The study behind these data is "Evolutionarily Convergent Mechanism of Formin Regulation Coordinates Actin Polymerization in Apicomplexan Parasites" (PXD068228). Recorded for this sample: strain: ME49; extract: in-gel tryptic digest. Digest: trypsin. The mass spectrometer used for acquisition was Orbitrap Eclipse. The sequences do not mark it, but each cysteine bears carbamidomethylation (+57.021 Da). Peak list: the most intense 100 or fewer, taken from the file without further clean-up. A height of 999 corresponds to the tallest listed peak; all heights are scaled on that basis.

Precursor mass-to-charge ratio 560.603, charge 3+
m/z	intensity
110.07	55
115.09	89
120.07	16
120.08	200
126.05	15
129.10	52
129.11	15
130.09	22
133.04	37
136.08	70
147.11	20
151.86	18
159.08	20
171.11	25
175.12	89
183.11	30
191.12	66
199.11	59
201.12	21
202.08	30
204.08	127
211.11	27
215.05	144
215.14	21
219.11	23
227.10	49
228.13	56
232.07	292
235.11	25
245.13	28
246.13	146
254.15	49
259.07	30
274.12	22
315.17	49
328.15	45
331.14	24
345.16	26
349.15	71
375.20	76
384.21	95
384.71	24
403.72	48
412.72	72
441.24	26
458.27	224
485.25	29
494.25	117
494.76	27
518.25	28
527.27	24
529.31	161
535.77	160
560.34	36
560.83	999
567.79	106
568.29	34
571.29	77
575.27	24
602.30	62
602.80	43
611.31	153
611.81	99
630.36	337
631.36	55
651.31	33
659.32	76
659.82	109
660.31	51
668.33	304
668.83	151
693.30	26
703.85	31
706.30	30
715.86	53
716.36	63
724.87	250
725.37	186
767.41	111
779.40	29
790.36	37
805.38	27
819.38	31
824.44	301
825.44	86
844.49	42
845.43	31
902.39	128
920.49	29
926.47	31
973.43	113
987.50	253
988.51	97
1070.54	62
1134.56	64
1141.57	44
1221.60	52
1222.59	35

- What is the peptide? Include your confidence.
  ACLNSFYGHTAPVSR
Probability: 99%

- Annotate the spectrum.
  immonium H 110.07; immonium F 120.08; immonium C(cam) 133.04; immonium Y 136.08; y1 175.12; int NS 202.08; a2 204.08; int LN 228.13; b2 232.07; y2-17 245.13; int CL-28 246.13; int CL 274.12; int LNS 315.17; b3 345.16; int NSF 349.15; y7-18(2+) 375.20; y7(2+) 384.21; y7(2+) 13C 384.71; y8-18(2+) 403.72; y8(2+) 412.72; y4-17 441.24; y4 458.27; y9-18(2+) 485.25; y9(2+) 494.25; y9(2+) 13C 494.76; y5 529.31; y10(2+) 567.79; y10(2+) 13C 568.29; y11-18(2+) 602.30; y11-18(2+) 13C 602.80; y11(2+) 611.31; y11(2+) 13C 611.81; y6 630.36; y6 13C 631.36; y12-18(2+) 659.32; y12-17(2+) 659.82; y12-17(2+) 13C 660.31; y12(2+) 668.33; y12(2+) 13C 668.83; b6 693.30; y13-18(2+) 715.86; y13-17(2+) 716.36; y13(2+) 724.87; y13(2+) 13C 725.37; y7 767.41; y8 824.44; y8 13C 825.44; y9 987.50; y9 13C 988.51; y10 1134.56; y11 1221.60

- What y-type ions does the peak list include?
  y1, y4, y5, y6, y7, y8, y9, y10, y11, y12 and y13.